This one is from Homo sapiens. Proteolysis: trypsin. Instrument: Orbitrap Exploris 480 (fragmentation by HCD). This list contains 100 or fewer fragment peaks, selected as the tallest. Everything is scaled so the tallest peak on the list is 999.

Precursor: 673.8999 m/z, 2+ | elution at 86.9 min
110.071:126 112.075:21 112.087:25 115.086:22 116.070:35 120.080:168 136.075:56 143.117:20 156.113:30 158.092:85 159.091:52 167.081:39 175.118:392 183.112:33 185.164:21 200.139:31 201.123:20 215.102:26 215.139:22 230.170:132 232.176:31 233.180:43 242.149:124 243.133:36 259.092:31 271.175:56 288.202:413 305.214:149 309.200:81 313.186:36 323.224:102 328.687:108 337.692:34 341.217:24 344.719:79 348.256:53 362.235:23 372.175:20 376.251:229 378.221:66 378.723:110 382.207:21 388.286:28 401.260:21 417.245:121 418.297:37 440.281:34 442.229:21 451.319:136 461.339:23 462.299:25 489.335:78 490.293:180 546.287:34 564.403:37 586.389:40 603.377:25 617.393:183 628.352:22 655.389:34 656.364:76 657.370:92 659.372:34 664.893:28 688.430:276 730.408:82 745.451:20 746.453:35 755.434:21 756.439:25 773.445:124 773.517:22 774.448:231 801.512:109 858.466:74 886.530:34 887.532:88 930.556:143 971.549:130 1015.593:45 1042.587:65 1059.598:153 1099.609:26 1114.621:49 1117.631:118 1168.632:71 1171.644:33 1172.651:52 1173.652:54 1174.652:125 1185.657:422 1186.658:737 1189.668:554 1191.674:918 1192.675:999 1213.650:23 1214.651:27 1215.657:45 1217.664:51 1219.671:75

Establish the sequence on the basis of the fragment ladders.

The precursor sits at m/z 673.8999 with charge 2+, so the neutral mass is 1345.785 Da.

y series, C-terminal residue first, counted from water plus a proton (19.018):
y1 175.118: +156.100 = R
y2 288.202: +113.084 = L/I
y3 417.245: +129.043 = E
y4 546.287: +129.042 = E
y5 659.372: +113.085 = L/I
y6 730.408: +71.036 = A
y7 858.466: +128.058 = Q
y8 971.549: +113.083 = L/I
Difference between MH+ and the last y ion: 375.24 = A with the terminal +304.21

b series, N-terminal residue first, counted from a proton (1.007):
b1 376.251: +375.244 = A with the terminal +304.21
b2 489.335: +113.084 = L/I
b3 617.393: +128.058 = Q
b4 688.430: +71.037 = A
b5 801.512: +113.082 = L/I
b6 930.556: +129.044 = E
b7 1059.598: +129.042 = E
MH+ less water exceeds the last b ion by 269.18, corresponding to possibly L/I + R (order not shown)

For the matched peptide, [TMTpro]-ALQALEELR, the calculated mass is 1345.789 Da. These steps cannot tell L from I.

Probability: 99%
Annotation: 175.118 is y1, 288.202 is y2, 417.245 is y3, 546.287 is y4, 659.372 is y5, 730.408 is y6, 858.466 is y7, 971.549 is y8, 376.251 is b1, 489.335 is b2, 617.393 is b3, 688.430 is b4, 801.512 is b5, 930.556 is b6, 1059.598 is b7, 158.092 is y1-NH3, 271.175 is y2-NH3, 348.256 is a1, 461.339 is a2, 773.517 is a5, 664.893 is precursor-H2O^2, 313.186 is int. LQA, 372.175 is int. LEE, 442.229 is int. QALE, 112.087 is imm(R-NH3), 305.214 is intact tag